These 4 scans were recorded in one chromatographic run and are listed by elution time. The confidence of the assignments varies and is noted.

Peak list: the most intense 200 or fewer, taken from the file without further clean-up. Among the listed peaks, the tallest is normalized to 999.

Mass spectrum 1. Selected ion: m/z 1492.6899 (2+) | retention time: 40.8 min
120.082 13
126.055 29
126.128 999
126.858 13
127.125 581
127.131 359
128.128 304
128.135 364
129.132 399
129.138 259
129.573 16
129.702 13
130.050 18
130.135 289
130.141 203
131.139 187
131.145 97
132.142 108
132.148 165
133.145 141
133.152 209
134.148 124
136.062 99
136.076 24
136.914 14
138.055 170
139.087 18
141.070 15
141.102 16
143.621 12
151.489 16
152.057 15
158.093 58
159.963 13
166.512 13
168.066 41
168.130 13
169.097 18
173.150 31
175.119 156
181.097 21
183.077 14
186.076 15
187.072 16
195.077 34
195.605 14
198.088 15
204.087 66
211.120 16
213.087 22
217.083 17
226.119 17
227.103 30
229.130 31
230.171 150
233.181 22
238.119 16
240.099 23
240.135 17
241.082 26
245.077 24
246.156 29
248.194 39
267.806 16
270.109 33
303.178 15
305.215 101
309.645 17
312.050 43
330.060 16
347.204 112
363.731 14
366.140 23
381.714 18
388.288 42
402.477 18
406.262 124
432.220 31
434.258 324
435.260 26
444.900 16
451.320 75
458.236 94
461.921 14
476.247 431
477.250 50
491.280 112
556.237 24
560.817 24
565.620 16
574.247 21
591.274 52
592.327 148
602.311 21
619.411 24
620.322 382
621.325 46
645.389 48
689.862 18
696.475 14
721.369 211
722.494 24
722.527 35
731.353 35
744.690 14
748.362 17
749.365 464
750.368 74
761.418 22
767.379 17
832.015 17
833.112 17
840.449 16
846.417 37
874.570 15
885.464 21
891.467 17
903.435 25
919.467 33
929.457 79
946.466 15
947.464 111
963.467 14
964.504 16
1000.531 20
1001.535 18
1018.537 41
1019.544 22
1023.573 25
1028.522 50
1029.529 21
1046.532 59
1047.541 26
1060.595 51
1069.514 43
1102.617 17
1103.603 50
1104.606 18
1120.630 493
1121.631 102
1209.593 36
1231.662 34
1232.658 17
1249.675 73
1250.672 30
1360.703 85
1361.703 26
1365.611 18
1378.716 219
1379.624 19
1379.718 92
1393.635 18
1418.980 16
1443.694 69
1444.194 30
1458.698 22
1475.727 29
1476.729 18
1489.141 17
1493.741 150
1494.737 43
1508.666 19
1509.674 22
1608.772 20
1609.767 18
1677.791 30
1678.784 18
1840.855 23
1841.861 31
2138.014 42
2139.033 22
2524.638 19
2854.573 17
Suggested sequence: [+304.2071]-EGEEPTVYS[+79.9663]DDEEPK[+304.2071]DETAR
Posterior probability: 0.99
Assignments:
126.128 reporter
127.125 reporter
1120.630 y7
749.365 b4
476.247 y4
129.132 reporter
620.322 b3
128.135 reporter
127.131 reporter
434.258 b1
128.128 reporter
130.135 reporter
129.138 reporter
1378.716 y9
721.369 a4
133.152 reporter
130.141 reporter
131.139 reporter
132.148 reporter
175.119 y1
592.327 a3
133.145 reporter
134.148 reporter
406.262 a1
347.204 y3
491.280 b2
947.464 b6
132.142 reporter
1121.631 y7 isotope
305.215 cleaved tag
131.145 reporter
458.236 y4-H2O
1379.718 y9 isotope
1360.703 y9-H2O
929.457 b6-H2O
750.368 b4 isotope
1249.675 y8
1443.694 precursor-H3PO4++
1046.532 b7
158.093 y1-NH3
591.274 y5
477.250 y4 isotope
1028.522 b7-H2O
1103.603 y7-NH3
645.389 PK[+304.2071]D internal
621.325 b3 isotope
1069.514 y16-H3PO4++
2138.014 y16-H3PO4
1018.537 a7
846.417 b5
1209.593 b8
731.353 b4-H2O
1231.662 y8-H2O
919.467 a6
229.130 y2-NH3
1841.861 y13-H3PO4 isotope
1250.672 y8 isotope
1677.791 y12-H3PO4
227.103 EP internal
1444.194 precursor-H3PO4++ isotope
246.156 y2
1475.727 y10-H2O
1361.703 y9-H2O isotope
1047.541 b7 isotope
435.260 b1 isotope
1023.573 y6
136.076 imm. Y
245.077 DE internal
1840.855 y13-H3PO4
2139.033 y16-H3PO4 isotope
1019.544 a7 isotope
1509.674 b11-H3PO4 isotope
602.311 b3-H2O
574.247 y5-NH3
1029.529 b7-H2O isotope
1608.772 y11
1508.666 b11-H3PO4
1104.606 y7-NH3 isotope
1678.784 y12-H3PO4 isotope
1393.635 b10-H3PO4
1609.767 y11 isotope
1476.729 y10-H2O isotope
1102.617 y7-H2O
217.083 DE-CO internal
1232.658 y8-H2O isotope
187.072 GE internal

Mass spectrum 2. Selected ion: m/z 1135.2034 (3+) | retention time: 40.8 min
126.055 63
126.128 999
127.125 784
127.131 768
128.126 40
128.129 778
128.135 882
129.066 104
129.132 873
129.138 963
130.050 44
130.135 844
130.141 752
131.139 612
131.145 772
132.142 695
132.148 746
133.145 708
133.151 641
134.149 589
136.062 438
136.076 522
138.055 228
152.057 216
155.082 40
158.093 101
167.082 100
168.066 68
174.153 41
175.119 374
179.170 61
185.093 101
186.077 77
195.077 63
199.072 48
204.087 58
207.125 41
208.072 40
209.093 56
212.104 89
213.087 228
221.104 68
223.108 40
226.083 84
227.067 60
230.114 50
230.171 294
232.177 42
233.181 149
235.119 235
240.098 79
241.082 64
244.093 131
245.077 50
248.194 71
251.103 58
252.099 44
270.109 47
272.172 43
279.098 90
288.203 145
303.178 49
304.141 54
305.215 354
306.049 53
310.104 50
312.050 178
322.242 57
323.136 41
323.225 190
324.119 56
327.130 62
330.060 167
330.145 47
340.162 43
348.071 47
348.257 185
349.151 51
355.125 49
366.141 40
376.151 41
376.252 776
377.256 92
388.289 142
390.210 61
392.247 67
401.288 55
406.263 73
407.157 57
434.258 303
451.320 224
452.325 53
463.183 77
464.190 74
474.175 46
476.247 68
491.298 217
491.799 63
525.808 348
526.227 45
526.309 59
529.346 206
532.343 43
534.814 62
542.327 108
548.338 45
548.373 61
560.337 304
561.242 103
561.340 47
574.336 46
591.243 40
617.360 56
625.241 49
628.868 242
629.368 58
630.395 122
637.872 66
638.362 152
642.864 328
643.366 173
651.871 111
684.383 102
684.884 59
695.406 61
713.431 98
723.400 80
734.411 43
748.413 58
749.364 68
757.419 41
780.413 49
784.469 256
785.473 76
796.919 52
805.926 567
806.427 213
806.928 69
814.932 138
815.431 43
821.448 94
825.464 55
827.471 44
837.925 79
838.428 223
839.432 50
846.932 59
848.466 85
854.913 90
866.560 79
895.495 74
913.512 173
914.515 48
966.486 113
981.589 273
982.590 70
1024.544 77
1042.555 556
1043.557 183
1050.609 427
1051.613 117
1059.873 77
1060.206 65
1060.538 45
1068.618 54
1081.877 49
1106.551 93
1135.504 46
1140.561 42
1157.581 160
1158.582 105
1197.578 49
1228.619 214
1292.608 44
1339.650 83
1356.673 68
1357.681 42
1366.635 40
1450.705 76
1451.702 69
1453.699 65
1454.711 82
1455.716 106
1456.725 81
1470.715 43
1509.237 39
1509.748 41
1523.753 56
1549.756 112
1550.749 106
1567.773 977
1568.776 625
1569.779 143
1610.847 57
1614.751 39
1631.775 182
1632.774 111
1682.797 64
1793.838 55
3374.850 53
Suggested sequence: [+304.2071]-EK[+304.2071]DS[+79.9663]PHM[+15.9949]QDPNQADEEAM[+15.9949]TQIIR
Posterior probability: 0.99
Assignments:
126.128 reporter
1567.773 y14-CH4SO
129.138 reporter
128.135 reporter
129.132 reporter
130.135 reporter
127.125 reporter
128.129 reporter
131.145 reporter
127.131 reporter
130.141 reporter
132.148 reporter
133.145 reporter
132.142 reporter
133.151 reporter
1568.776 y14-CH4SO isotope
131.139 reporter
134.149 reporter
1042.555 y9-CH4SO
1050.609 b4-H3PO4
175.119 y1
305.215 cleaved tag
525.808 b4-H3PO4++
642.864 b6-H3PO4++
434.258 b1
981.589 b3
784.469 y7-CH4SO
491.298 b3++
1228.619 b5-NH3
529.346 y4
1043.557 y9-CH4SO isotope
1631.775 y14
643.366 b6-H3PO4++ isotope
913.512 y8-CH4SO
1157.581 y10-CH4SO
288.203 y2
1569.779 y14-CH4SO 2nd isotope
630.395 y5
1051.613 b4-H3PO4 isotope
1632.774 y14 isotope
1158.582 y10-CH4SO isotope
158.093 y1-NH3
713.431 y6-CH4SO
1106.551 y9
848.466 y7
866.560 b2
837.925 b9-H3PO4++
785.473 y7-CH4SO isotope
406.263 a1
982.590 b3 isotope
1356.673 y12-CH4SO
1682.797 y15-CH4SO
491.799 b3++ isotope
327.130 DPN internal
526.309 b4-H3PO4++ isotope
401.288 y3
625.241 PHM[+15.9949]QD internal
780.413 b8-H3PO4++
914.515 y8-CH4SO isotope
574.336 b5-H3PO4++
526.227 PNQAD internal
1292.608 y11
1470.715 y13-CH4SO
340.162 PNQ internal
1357.681 y12-CH4SO isotope
128.126 reporter
1614.751 y14-NH3

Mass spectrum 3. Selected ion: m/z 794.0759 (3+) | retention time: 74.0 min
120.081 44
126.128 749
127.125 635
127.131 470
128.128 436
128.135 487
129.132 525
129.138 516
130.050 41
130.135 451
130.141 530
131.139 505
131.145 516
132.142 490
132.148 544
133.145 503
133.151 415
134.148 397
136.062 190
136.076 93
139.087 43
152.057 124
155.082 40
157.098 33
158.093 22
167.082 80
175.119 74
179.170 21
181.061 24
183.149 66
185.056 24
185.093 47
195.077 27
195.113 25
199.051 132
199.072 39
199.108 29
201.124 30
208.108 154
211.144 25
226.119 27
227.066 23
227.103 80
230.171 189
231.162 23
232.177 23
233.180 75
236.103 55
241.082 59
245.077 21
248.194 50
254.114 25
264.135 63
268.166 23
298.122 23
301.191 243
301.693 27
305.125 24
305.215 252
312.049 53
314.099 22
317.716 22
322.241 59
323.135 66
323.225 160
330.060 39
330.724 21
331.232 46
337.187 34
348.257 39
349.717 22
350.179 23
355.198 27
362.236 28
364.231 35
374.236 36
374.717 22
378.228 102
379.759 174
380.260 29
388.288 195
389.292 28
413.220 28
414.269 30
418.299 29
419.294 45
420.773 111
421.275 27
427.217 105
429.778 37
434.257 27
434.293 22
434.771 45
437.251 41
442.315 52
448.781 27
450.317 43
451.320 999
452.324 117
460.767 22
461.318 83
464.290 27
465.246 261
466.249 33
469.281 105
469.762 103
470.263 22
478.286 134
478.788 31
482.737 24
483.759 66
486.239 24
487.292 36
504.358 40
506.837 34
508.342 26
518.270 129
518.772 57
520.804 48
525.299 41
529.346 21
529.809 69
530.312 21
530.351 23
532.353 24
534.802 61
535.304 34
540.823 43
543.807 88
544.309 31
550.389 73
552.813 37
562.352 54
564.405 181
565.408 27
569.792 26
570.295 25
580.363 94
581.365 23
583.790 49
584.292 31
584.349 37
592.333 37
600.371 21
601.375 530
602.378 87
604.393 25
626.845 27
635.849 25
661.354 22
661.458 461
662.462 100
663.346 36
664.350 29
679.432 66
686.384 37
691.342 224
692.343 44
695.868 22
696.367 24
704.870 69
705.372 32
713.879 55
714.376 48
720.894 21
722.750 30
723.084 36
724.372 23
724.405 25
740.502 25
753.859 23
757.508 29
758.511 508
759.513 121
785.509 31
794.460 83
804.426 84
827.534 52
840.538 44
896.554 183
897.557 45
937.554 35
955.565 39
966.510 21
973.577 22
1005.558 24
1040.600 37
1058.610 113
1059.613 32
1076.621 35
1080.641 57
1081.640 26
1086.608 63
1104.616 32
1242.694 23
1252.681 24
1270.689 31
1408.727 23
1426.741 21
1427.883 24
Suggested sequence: [+304.2071]-RAS[+79.9663]PGLSMPSSS[+79.9663]PPIK[+304.2071]
Posterior probability: 0.95
Assignments:
451.320 y1
126.128 reporter
127.125 reporter
132.148 reporter
130.141 reporter
601.375 b3-H3PO4
129.132 reporter
129.138 reporter
131.145 reporter
758.511 y4
131.139 reporter
133.145 reporter
132.142 reporter
128.135 reporter
127.131 reporter
661.458 y3
130.135 reporter
128.128 reporter
133.151 reporter
134.148 reporter
305.215 cleaved tag
301.191 b3-H3PO4++
564.405 y2
379.759 y4++
478.286 b7-H3PO4++
518.270 b7-H2O++
759.513 y4 isotope
452.324 y1 isotope
427.217 b5++
378.228 b5-H3PO4++
662.462 y3 isotope
543.807 b8-H3PO4++
602.378 b3-H3PO4 isotope
461.318 b1
167.082 PS-H2O internal
183.149 PI-CO internal
483.759 b6++
1086.608 b8-H3PO4
518.772 b7-H2O++ isotope
827.534 y5-H3PO4
583.790 b8-H2O++
185.093 PS internal
331.232 y3++
434.771 b6-H3PO4++
155.082 PG internal
504.358 a2
955.565 b7-H3PO4
592.333 b9-H3PO4++
157.098 PS-CO internal
478.788 b7-H3PO4++ isotope
544.309 b8-H3PO4++ isotope
1270.689 b10-H3PO4
584.292 b8-H2O++ isotope
414.269 y5-H3PO4++
201.124 LS internal
380.260 y4++ isotope
301.693 b3-H3PO4++ isotope
355.198 PGLS internal
565.408 y2 isotope
195.113 PP internal
740.502 y4-H2O
211.144 PI internal
635.849 b10-H3PO4++
486.239 PGLSM internal
532.353 b2
350.179 b3++
231.162 b1++
268.166 PGL internal
434.293 y1-NH3
349.717 b4-H3PO4++
966.510 b6

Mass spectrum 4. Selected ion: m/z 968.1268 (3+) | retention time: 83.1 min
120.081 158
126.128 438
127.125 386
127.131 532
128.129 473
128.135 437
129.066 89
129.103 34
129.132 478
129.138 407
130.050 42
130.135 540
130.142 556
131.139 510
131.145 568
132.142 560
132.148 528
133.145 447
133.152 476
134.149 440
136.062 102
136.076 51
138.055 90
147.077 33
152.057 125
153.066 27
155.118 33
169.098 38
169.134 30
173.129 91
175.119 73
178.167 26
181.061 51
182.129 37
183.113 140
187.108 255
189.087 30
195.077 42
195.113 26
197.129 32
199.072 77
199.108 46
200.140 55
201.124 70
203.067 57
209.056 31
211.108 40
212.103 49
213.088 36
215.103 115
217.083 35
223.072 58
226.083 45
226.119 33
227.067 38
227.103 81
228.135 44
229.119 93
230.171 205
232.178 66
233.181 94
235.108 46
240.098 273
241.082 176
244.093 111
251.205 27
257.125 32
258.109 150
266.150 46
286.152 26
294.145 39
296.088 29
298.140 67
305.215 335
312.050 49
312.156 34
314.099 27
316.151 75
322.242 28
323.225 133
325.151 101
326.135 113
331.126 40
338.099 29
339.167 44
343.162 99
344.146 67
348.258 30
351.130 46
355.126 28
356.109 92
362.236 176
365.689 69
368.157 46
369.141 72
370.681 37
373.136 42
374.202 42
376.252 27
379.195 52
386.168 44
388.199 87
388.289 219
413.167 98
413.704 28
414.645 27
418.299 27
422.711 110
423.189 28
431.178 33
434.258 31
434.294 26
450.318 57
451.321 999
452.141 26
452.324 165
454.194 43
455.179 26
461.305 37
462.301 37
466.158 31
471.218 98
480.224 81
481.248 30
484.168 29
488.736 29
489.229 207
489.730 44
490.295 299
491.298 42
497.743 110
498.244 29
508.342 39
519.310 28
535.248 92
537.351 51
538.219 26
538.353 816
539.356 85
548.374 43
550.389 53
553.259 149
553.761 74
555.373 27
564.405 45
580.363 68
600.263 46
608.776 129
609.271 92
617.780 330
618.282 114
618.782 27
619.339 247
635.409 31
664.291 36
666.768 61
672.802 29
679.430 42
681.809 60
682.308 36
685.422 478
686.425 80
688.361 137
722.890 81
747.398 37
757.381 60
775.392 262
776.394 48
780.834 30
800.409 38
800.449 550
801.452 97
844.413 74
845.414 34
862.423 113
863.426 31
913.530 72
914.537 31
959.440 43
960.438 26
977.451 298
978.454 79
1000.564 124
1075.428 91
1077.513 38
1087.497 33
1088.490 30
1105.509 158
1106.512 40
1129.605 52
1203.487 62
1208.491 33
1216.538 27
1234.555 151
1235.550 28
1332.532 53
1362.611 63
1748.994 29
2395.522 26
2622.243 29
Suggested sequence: [+304.2071]-GQES[+79.9663]SSDQEQVDVESIDFSK[+304.2071]
Posterior probability: 0.65
Not ruled out: [+304.2071]-GQESS[+79.9663]SDQEQVDVESIDFSK[+304.2071], probability 0.30
Assignments (best match):
451.321 y1
538.353 y2
131.145 reporter
132.142 reporter
130.142 reporter
800.449 y4
130.135 reporter
127.131 reporter
132.148 reporter
131.139 reporter
129.132 reporter
685.422 y3
133.152 reporter
128.129 reporter
133.145 reporter
134.149 reporter
126.128 reporter
128.135 reporter
129.138 reporter
127.125 reporter
305.215 cleaved tag
490.295 b2
977.451 b7-H3PO4
240.098 QE-H2O internal
775.392 b5-H3PO4
187.108 VD-CO internal
619.339 b3
362.236 b1
452.324 y1 isotope
120.081 imm. F
1105.509 b8-H3PO4
1234.555 b9-H3PO4
258.109 QE internal
183.113 SI-H2O internal
688.361 b4-H3PO4
1000.564 y6
215.103 VD internal
862.423 b6-H3PO4
326.135 DVE-H2O internal
244.093 DQ internal
343.162 QVD internal
801.452 y4 isotope
229.119 VE internal
1075.428 b7
173.129 SI-CO internal
539.356 y2 isotope
686.425 y3 isotope
978.454 b7-H3PO4 isotope
199.072 ES-H2O internal
316.151 VES internal
913.530 y5
201.124 SI internal
344.146 DVE internal
298.140 VES-H2O internal
1362.611 b10-H3PO4
1203.487 b8
203.067 SD internal
200.140 QV-CO internal
1332.532 b9
1129.605 y7
776.394 b5-H3PO4 isotope
368.157 QEQ-H2O internal
235.108 FS internal
228.135 QV internal
386.168 QEQ internal
491.298 b2 isotope
373.136 DQE internal
331.126 SDQ internal
1106.512 b8-H3PO4 isotope
211.108 VE-H2O internal
462.301 a2
217.083 ES internal
431.178 DVES internal
863.426 b6-H3PO4 isotope
914.537 y5 isotope
189.087 ES-CO internal
1235.550 b9-H3PO4 isotope
355.126 DQE-H2O internal
434.294 y1-NH3

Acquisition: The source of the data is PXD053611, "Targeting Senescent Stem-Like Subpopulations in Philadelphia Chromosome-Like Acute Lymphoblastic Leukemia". Sample organism: Mus musculus. Digestion protease: trypsin. The measurements used Q Exactive HF as the mass spectrometer and HCD for fragmentation.